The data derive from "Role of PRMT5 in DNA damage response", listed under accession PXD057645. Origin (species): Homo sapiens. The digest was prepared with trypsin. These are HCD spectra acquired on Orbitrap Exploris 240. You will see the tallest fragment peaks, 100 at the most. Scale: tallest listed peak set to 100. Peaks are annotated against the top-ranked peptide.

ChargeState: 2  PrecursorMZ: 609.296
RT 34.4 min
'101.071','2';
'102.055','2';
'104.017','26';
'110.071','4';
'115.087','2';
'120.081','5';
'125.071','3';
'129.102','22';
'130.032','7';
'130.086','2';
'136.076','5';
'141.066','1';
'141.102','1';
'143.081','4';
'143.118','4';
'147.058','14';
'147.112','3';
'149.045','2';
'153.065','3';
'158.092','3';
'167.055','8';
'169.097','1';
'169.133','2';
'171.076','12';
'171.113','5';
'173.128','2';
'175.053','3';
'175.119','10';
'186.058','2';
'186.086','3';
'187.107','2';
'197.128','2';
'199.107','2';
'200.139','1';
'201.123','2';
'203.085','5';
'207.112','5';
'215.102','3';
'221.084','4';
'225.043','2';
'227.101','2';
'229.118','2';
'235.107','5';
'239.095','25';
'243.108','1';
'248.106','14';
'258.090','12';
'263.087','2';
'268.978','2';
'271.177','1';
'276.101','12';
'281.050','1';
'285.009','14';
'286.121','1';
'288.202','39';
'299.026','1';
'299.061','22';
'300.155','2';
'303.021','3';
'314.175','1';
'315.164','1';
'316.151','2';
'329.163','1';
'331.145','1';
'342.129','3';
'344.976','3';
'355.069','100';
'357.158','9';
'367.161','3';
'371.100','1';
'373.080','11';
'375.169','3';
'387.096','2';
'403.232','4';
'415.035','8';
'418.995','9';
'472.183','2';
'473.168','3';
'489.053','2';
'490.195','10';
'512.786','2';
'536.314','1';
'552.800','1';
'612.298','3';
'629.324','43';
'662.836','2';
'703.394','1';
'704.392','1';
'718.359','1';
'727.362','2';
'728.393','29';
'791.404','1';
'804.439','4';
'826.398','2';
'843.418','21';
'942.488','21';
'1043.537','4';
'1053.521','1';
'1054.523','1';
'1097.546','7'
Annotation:
629.324: y5
288.202: y2
728.393: y6
942.488: y8
843.418: y7
248.106: a2
147.058: a1
276.101: b2
258.090: b2-H2O
490.195: b4
175.119: y1
357.158: b3-H2O
1043.537: y9
403.232: y3
612.298: y5-NH3
158.092: y1-NH3
375.169: b3
342.129: int PED
316.151: int TVD
472.183: b4-H2O
826.398: y7-NH3
102.055: immonium E
271.177: y2-NH3
315.164: y5++
Matches:
- C(pam)TVDVPEDLR (confidence 0.90)
Modified residues: propionamide on C1; Formula: C50H84N14O19S; Monoisotopic mass: 1216.5758 Da; Backbone bonds with an ion: 8 of 9; Source protein: RNA-binding protein FXR1 (FXR1, P51114); Protein positions: 129-138; Species: Homo sapiens; Order taken from the database: P6-E7